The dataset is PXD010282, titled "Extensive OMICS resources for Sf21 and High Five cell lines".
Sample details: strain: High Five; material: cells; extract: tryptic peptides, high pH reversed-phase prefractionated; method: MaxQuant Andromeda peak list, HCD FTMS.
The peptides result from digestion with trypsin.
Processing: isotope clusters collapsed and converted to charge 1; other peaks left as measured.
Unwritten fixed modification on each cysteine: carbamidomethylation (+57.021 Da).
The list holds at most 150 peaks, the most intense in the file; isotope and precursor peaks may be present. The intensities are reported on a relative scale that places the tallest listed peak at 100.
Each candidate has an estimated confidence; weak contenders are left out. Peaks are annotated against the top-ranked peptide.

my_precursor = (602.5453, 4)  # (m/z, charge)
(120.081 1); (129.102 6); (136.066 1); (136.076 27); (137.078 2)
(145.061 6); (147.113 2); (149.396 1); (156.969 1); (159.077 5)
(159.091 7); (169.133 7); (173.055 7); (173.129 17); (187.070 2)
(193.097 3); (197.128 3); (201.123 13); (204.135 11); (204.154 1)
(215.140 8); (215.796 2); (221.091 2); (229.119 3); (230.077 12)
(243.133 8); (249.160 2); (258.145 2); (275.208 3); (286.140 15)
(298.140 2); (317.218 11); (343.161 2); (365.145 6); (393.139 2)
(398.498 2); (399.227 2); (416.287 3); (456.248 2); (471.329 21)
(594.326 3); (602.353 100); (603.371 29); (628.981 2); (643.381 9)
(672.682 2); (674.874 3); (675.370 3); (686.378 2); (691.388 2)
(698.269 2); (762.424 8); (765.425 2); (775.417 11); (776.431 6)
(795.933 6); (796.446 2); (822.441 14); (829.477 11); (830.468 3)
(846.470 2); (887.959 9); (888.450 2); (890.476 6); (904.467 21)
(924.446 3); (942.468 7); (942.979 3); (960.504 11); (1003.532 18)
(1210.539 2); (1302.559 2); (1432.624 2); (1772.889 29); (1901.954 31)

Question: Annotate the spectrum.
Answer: 147.113 y1, 275.208 y2, 471.329 y4, 643.381 y6, 960.504 y8, 822.441 y14^2, 1772.889 y15, 1901.954 y16, 173.055 b2, 230.077 b3, 393.139 b4, 129.102 y1-H2O, 942.468 y8-H2O, 691.388 y12-H2O^2, 145.061 a2, 365.145 a4, 159.077 internal-EG-CO, 169.133 internal-PV-CO, 187.070 internal-EG, 193.097 internal-GY-CO, 197.128 internal-PV, 215.140 internal-LE-CO, 221.091 internal-GY, 243.133 internal-LE, 136.076 immonium Y, 159.091 immonium W, 137.078 immonium Y isotope

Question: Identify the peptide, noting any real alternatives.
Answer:
1) DGGYLEEDEGRLIMWGDPVKK (99%)

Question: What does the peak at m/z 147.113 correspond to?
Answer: The peak at m/z 147.113 is the ion y1, which here means the last residue (K), charge 1+.